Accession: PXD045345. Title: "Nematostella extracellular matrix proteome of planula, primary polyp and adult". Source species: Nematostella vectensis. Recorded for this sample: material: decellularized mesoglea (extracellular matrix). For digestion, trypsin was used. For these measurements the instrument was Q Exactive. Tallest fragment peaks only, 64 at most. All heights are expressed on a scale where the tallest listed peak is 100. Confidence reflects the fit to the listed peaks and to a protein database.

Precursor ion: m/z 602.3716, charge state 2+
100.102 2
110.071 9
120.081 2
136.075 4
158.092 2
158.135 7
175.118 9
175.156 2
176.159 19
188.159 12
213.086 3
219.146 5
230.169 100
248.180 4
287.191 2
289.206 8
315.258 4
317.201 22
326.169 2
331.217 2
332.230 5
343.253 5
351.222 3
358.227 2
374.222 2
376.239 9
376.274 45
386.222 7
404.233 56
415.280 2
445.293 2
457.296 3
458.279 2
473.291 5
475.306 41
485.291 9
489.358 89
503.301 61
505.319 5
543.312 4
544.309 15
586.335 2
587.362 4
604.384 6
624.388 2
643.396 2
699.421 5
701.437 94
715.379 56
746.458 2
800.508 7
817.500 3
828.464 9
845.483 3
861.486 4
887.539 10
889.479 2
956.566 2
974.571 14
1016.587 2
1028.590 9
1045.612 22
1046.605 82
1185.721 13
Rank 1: [TMT6plex]-SSVPDLK[TMT6plex]
Conf.: confident
Formula: C48[13C]8H96N10[15N]2O16; Calculated monoisotopic mass: 1202.7276 Da; Precursor mass error: +0.8 ppm; Intensity explained: 68%; Backbone bonds with an ion: 6 of 6; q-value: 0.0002; Source protein: C-factor (NEMVEDRAFT_v1g158927, A7RI22); Residues: 139-145; Residues the ladder does not order: none
Marked peaks: cleaved tag = 230.169; y4 = 701.437; y2 = 489.358; b3 = 503.301; b2 = 404.233; b5 = 715.379; y1 = 376.274; a3 = 475.306; b1 = 317.201; y6 = 887.539; a2 = 376.239; b3-H2O = 485.291; b6 = 828.464; a1 = 289.206; b2-H2O = 386.222; y5 = 800.508; y3 = 604.384; y3-NH3 = 587.362; internal-PD = 213.086; y4++ = 351.222; internal-PDL = 326.169